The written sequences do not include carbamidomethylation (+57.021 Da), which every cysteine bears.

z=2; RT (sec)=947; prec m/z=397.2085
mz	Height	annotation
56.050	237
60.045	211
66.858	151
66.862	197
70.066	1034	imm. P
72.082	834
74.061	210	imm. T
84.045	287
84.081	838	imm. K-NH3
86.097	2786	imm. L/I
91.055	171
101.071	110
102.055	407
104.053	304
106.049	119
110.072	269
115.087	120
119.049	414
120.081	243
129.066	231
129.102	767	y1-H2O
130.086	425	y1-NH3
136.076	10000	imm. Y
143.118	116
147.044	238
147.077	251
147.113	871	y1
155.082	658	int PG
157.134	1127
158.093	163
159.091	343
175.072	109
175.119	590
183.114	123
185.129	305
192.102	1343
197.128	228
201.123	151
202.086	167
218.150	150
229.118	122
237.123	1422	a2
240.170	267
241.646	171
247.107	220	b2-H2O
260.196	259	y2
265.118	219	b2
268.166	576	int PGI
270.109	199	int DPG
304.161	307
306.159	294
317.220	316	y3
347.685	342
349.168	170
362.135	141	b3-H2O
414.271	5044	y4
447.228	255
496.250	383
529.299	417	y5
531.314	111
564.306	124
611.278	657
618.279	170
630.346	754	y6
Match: YTDPGIK
Confidence: 0.99
Modifications: none
Elemental formula: C36H56N8O12
Bond coverage: 6 of 6
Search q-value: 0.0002
Species: Myxococcus xanthus
Neutral mass: 792.402 Da

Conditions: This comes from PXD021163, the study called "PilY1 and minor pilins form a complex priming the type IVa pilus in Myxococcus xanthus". This one is from Myxococcus xanthus DK 1622. The sample: strain: DK1622 derivative. Digest: trypsin. Mass spectrometer used: Q Exactive.